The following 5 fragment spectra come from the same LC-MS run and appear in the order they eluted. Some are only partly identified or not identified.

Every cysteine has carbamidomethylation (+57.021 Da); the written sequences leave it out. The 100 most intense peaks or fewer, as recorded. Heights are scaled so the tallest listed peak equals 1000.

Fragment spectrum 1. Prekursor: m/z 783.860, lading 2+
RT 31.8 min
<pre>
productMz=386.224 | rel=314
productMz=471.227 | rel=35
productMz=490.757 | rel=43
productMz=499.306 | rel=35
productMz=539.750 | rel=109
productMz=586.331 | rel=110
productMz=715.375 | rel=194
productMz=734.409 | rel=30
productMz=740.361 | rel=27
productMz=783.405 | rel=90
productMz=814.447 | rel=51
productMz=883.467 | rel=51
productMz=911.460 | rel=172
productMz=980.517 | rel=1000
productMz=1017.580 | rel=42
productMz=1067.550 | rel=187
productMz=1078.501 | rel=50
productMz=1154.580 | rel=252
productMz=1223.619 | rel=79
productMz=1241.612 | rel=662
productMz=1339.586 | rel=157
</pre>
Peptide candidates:
1) NISSSPS[Phospho]VESLPGGR (secure)
Fragment ions: b5-H2O at 471.227; y10-H3PO4 2+ at 490.757; y5 at 499.306; y10 2+ at 539.750; y6 at 586.331; y7 at 715.375; y8 at 814.447; y9-H3PO4 at 883.467; y10-H3PO4 at 980.517; y11-H3PO4 at 1067.550; y10 at 1078.501; y12-H3PO4 at 1154.580; y13-H3PO4 at 1241.612; y13 at 1339.586

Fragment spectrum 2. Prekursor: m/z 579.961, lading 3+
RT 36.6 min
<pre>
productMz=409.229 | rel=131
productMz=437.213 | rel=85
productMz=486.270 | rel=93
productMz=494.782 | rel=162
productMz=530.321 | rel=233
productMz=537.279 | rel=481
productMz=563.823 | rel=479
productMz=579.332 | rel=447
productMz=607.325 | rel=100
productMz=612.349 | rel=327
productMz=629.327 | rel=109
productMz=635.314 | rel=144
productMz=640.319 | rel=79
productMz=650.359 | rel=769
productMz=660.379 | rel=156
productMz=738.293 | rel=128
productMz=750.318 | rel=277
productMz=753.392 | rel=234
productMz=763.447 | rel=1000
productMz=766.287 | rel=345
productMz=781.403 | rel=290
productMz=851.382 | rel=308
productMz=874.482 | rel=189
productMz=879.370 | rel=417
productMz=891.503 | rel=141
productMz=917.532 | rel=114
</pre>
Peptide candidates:
1) SKS[Phospho]PVGNPQLIQFSR (favoured)
2) S[Phospho]KSPVGNPQLIQFSR (outside chance)
Same sequence; the site is what is uncertain.
Fragment ions for the first candidate: y8-NH3 2+ at 486.270; y8 2+ at 494.782; y4 at 537.279; y5 at 650.359; b7 at 750.318; y6 at 763.447; y7-NH3 at 874.482; y7 at 891.503

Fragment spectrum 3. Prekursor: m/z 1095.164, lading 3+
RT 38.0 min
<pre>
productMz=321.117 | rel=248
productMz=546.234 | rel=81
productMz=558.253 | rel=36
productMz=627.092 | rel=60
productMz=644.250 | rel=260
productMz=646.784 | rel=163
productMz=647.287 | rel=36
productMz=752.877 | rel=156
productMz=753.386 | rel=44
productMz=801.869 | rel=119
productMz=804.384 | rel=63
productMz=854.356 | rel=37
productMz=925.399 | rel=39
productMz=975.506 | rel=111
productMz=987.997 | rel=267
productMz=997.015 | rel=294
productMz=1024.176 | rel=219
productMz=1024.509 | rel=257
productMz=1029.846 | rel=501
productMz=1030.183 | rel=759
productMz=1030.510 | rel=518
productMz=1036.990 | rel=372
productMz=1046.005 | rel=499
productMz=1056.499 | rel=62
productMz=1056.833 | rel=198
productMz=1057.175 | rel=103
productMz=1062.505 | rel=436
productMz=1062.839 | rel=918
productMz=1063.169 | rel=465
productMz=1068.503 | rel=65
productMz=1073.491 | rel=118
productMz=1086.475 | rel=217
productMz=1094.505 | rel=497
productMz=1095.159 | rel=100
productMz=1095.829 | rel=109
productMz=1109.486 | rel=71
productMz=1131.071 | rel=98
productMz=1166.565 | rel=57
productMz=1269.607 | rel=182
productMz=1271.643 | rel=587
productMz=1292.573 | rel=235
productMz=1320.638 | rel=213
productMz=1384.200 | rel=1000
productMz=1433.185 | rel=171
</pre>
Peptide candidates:
1) HGGS[Phospho]PQPLATTPLSQEPVNPPSEAS[Phospho]PTRDR (uncertain)
2) HGGS[Phospho]PQPLATTPLSQEPVNPPS[Phospho]EASPTRDR (outside chance)
3) HGGS[Phospho]PQPLATTPLSQEPVNPPSEASPT[Phospho]RDR (outside chance)
Same sequence; the site is what is uncertain.
Fragment ions for the first candidate: b6-H3PO4 at 546.234; y11 2+ at 646.784; y11 2+ isotope at 647.287; y14-H3PO4 2+ at 752.877; y14 2+ at 801.869; b8 at 854.356; b9 at 925.399; precursor-H3PO4 3+ at 1062.505; precursor-H3PO4 3+ isotope at 1062.839; precursor-H3PO4 3+ 2nd isotope at 1063.169; precursor 3+ at 1095.159; b11-H2O at 1109.486; y21-H3PO4 2+ at 1131.071; y22-H3PO4 2+ at 1166.565; y24-H3PO4 2+ at 1271.643; y11 at 1292.573; y24 2+ at 1320.638; y26-H3PO4 2+ at 1384.200; y26 2+ at 1433.185

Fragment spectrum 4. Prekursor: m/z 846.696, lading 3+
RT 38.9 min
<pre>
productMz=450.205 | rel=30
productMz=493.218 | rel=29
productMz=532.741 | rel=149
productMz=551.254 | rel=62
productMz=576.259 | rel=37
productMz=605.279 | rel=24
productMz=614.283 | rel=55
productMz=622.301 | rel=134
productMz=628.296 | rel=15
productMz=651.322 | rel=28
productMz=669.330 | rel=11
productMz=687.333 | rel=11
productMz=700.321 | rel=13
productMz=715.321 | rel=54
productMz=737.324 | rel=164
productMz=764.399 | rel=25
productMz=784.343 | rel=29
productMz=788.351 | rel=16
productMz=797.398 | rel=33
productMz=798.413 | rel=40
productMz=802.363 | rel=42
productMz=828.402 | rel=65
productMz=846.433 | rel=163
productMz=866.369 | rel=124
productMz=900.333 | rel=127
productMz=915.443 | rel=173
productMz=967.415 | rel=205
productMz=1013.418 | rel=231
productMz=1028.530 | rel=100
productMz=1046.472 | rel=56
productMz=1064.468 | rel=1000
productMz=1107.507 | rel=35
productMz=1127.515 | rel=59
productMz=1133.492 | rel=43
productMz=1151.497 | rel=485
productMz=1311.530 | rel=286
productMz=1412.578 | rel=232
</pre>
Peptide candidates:
1) SLSKS[Phospho]DSDLLTCSPTEDATMGSR (outside chance)
2) SLS[Phospho]KSDSDLLTCSPTEDATMGSR (outside chance)
3) SLSKSDS[Phospho]DLLTCSPTEDATMGSR (outside chance)
4) S[Phospho]LSKSDSDLLTCSPTEDATMGSR (outside chance)
Same sequence; the site is what is uncertain.
Fragment ions for the first candidate: y10 2+ at 532.741; y5 at 551.254; y11 2+ at 576.259; b11 2+ at 614.283; y6 at 622.301; b7-H3PO4 at 687.333; y7 at 737.324; b8-H3PO4 at 802.363; y8 at 866.369; b8 at 900.333; b9-H3PO4 at 915.443; y9 at 967.415; b9 at 1013.418; b10-H3PO4 at 1028.530; y10 at 1064.468; y11-H2O at 1133.492; y11 at 1151.497; y12 at 1311.530; y13 at 1412.578

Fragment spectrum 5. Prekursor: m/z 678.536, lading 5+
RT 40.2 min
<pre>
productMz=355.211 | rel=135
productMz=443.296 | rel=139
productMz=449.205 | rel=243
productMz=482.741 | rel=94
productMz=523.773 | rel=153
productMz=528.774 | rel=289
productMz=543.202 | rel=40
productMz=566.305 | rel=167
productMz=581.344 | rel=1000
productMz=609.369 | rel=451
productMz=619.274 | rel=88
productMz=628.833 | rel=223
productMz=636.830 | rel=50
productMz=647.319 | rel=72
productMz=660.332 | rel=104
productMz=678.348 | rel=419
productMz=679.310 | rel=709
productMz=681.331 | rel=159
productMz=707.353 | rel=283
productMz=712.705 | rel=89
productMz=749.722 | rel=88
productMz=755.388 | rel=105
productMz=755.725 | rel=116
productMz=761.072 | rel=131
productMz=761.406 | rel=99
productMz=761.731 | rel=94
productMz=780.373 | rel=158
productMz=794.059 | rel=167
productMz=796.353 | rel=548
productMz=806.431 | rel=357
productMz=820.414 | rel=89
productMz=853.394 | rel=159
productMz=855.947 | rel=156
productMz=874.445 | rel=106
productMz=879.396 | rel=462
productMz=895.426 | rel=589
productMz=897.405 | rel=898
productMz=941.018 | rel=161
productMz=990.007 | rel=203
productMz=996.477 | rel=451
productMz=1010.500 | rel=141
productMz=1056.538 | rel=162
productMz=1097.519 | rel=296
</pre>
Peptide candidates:
1) RPTPNDDTLDEGVGLVHSNIATEHIPS[Phospho]PAKK (probable)
Fragment ions: b3 at 355.211; y4 at 443.296; b8 2+ at 449.205; int PNDDT at 543.202; b5 at 566.305; y6-H3PO4 at 609.369; b11-NH3 2+ at 619.274; y30 5+ at 647.319; y18 3+ at 660.332; b6 at 681.331; y6 at 707.353; y21 3+ at 755.388; y21 3+ isotope at 755.725; b7 at 796.353; y15-H3PO4 2+ at 806.431; b8-H2O at 879.396; b8 at 897.405; y18-H3PO4 2+ at 941.018; y18 2+ at 990.007; b9 at 1010.500

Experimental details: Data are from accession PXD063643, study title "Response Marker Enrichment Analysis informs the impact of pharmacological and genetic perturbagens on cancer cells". The sample was sourced from Homo sapiens. Recorded for this sample: strain: P31/FUJ; material: acute myeloid leukaemia cell line cells; health: acute myeloid leukaemia; extract: phosphopeptide enrichment (TiO2). Enzyme used for proteolysis: trypsin. The mass spectrometer used for acquisition was Q Exactive.